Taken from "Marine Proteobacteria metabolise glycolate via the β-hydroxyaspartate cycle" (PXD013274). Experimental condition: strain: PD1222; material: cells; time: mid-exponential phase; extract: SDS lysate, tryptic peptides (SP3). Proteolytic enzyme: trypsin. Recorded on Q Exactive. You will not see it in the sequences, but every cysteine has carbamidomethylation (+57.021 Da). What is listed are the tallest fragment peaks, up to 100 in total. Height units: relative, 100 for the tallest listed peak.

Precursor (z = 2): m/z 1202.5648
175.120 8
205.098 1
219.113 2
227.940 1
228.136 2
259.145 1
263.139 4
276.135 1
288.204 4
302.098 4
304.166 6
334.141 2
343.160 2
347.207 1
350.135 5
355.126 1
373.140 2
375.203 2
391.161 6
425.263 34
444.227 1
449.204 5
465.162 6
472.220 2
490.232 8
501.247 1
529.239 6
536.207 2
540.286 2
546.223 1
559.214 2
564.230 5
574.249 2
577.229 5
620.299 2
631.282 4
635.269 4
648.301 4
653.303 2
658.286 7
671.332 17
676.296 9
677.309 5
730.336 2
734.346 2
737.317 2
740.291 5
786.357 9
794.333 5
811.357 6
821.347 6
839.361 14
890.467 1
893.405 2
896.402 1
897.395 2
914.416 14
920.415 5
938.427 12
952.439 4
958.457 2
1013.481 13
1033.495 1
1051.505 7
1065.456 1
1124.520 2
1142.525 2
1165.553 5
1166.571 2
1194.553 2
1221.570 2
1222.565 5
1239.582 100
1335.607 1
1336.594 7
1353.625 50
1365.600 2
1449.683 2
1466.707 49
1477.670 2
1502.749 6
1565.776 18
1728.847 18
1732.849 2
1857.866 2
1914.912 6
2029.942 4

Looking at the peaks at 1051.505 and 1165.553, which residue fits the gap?
With a residue mass of 114.043, asparagine (N) matches the gap of 114.048.

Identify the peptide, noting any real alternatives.
1) VGFADGEYVLNPEVQDMDHLR: confident, 99%

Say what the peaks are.
175.120 is y1; 205.098 is internal GF; 219.113 is internal FA; 228.136 is internal LN; 263.139 is internal YV; 276.135 is internal GFA; 288.204 is y2; 302.098 is internal DGE; 304.166 is b3; 334.141 is internal FAD; 343.160 is internal VQD; 347.207 is a4; 350.135 is internal GEY; 375.203 is b4; 391.161 is internal GFAD; 425.263 is y3; 449.204 is internal GEYV; 465.162 is internal DGEY; 472.220 is b5-18; 490.232 is b5; 529.239 is b6-18; 540.286 is y4; 620.299 is y10^2+; 648.301 is a7; 658.286 is b7-18; 671.332 is y5; 676.296 is b7; 677.309 is y11^2+; 786.357 is y6; 821.347 is b8-18; 839.361 is b8; 896.402 is y7-18; 897.395 is y7-17; 914.416 is y7; 920.415 is b9-18; 938.427 is b9; 1013.481 is y8; 1033.495 is b10-18; 1051.505 is b10; 1124.520 is y19^2+; 1142.525 is y9; 1165.553 is b11; 1221.570 is y10-18; 1222.565 is y10-17; 1239.582 is y10; 1335.607 is y11-18; 1336.594 is y11-17; 1353.625 is y11; 1449.683 is y12-17; 1466.707 is y12; 1565.776 is y13; 1728.847 is y14; 1857.866 is y15; 1914.912 is y16; 2029.942 is y17

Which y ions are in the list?
y1, y2, y3, y4, y5, y6, y7, y8, y9, y10, y11, y12, y13, y14, y15, y16, y17 and y19.

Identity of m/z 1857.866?
That's y15 at m/z 1857.866, in other words the last 15 residues (EYVLNPEVQDMDHLR), charge 1+.